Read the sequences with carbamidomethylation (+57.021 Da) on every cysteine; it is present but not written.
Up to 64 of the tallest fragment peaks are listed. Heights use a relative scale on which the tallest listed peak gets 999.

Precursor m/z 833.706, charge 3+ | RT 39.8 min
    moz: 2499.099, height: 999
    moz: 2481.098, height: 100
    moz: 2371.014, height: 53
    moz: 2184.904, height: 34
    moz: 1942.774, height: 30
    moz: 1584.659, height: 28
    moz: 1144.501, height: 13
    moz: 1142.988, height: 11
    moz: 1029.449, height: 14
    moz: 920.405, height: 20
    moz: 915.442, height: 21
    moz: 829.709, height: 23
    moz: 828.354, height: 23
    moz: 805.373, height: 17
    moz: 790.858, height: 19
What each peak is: 805.373 -> y6, 920.405 -> y7 +D, 1584.659 -> y12, 1942.774 -> y15 +NED, 2184.904 -> y17 +EI, 2371.014 -> y19 +SV, 915.442 -> b8, 2499.099 -> p
Possible identities: {"KSVEINEDEKDEYDCFVSHR": "90%"}
Theoretical neutral mass: 2498.1020 Da
Matched intensity: 86%
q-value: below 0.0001
Observed mass: 2498.096 Da

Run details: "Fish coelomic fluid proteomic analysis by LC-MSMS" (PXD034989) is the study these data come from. The protein sample was treated with trypsin for digestion. MS used: timsTOF Pro.